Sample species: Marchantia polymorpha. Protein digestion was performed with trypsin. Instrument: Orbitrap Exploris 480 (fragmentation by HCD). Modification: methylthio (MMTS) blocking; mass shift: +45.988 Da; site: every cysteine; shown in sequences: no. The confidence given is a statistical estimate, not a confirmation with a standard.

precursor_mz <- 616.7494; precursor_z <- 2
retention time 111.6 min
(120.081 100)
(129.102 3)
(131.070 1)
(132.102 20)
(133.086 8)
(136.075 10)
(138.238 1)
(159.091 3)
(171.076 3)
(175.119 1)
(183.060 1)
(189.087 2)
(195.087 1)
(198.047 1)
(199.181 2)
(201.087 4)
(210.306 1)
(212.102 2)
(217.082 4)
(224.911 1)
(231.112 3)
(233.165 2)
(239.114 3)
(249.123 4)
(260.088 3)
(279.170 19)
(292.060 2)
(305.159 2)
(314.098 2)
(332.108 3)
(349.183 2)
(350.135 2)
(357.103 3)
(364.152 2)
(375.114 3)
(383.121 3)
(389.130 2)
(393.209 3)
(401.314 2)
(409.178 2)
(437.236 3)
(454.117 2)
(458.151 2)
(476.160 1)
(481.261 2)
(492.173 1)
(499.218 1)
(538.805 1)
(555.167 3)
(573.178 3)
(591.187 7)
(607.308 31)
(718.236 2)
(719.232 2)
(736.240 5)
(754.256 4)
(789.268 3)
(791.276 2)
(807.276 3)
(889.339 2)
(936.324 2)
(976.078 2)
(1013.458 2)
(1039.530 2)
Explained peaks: 132.102 [y1 +L], 279.170 [y2 +F], 217.082 [b2 +TD], 332.108 [b3 +D], 389.130 [b4 +G], 476.160 [b5 +S], 591.187 [b6 +D], 754.256 [b7 +Y], 314.098 [b3-H2O], 458.151 [b5-H2O], 573.178 [b6-H2O], 736.240 [b7-H2O], 807.276 [b8-H2O], 936.324 [b9-H2O], 189.087 [a2], 201.087 [int AE], 260.088 [int DGS], 350.135 [int DYA], 364.152 [int YAE], 375.114 [int DDGS], 120.081 [imm. F], 136.075 [imm. Y]
Interpretation: TDDGSDYAEFL
Certainty: near certain, 99%
Lower-ranked matches: n/a
Formula: C53H73N11O23
Error: -3.1 ppm
Bond coverage: 8 of 10
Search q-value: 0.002
Specificity: one end was not made by the enzyme